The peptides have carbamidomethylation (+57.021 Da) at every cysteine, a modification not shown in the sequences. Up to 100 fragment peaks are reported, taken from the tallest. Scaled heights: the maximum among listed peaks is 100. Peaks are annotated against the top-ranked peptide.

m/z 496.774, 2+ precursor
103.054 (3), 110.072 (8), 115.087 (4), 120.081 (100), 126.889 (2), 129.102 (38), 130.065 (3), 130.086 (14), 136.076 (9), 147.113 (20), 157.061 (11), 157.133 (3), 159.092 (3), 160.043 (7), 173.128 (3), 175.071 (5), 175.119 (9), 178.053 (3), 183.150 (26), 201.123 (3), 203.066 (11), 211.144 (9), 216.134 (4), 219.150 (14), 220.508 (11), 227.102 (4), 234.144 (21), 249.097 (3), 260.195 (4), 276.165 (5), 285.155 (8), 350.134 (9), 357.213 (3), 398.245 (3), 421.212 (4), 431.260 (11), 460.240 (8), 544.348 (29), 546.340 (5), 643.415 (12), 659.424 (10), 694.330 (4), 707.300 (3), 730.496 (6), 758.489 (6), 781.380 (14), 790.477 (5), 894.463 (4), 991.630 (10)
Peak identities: 120.081 imm(F), 129.102 y1-H2O+, 130.086 y1-NH3+, 147.113 y1+, 175.071 a2+, 203.066 b2+, 216.134 y4++, 260.195 y2+, 285.155 internal IGN, 350.134 b3+, 357.213 y3-NH3+, 431.260 y4+, 544.348 y5+, 643.415 y6+, 790.477 y7+
Rank 1: SDFVIGNIK (high)
Mods: none
Elemental formula: C45H73N11O14
Calculated monoisotopic mass: 991.5338 Da
Explained intensity: 53%
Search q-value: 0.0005
Measured neutral mass: 991.533 Da

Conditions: Proteins were proteolysed with trypsin. Instrument for these spectra: Orbitrap Fusion. Fragments with a clear isotope pattern were recalculated as singly charged ions.